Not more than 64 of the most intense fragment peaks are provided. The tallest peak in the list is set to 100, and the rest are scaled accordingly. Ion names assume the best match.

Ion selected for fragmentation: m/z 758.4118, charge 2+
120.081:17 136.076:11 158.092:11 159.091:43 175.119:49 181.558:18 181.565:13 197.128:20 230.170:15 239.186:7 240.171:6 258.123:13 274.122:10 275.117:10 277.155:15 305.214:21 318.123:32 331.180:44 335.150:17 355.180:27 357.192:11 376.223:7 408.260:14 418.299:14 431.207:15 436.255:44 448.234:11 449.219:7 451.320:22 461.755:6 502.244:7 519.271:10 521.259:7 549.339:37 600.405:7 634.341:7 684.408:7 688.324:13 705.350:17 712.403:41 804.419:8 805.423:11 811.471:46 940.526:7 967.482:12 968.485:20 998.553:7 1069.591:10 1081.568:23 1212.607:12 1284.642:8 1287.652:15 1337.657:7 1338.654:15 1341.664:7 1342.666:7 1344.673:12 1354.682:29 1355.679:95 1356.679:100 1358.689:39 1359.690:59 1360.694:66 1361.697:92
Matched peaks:
m/z 136.076: immonium Y
m/z 158.092: y1-NH3
m/z 159.091: immonium W
m/z 175.119: y1
m/z 305.214: intact tag
m/z 318.123: y2-NH3
m/z 335.150: y2
m/z 357.192: int VWA
m/z 376.223: int LYV
m/z 408.260: a1
m/z 431.207: y3-NH3
m/z 436.255: b1
m/z 448.234: y3
m/z 449.219: int YVW
m/z 502.244: y4-NH3
m/z 519.271: y4
m/z 549.339: b2
m/z 684.408: a3
m/z 688.324: y5-NH3
m/z 705.350: y5
m/z 712.403: b3
m/z 804.419: y6
m/z 811.471: b4
m/z 967.482: y7
Proposed sequence: [TMTpro]-MLYVWALC[Carbamidomethyl]R (almost certain)
Mods: a TMTpro tag on the N-terminus and carbamidomethylation on C8; Theoretical neutral mass: 1514.8063 Da; Mass error: +1.8 ppm; Intensity explained: 35%; Cleavages seen: 8 of 8; Protein: Mitochondrial import inner membrane translocase subunit TIM44 (TIMM44, O43615); Residues whose order the peaks leave open: none

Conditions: Source species: Homo sapiens. Cleaved with trypsin. Instrument: Orbitrap Eclipse; fragmentation: HCD.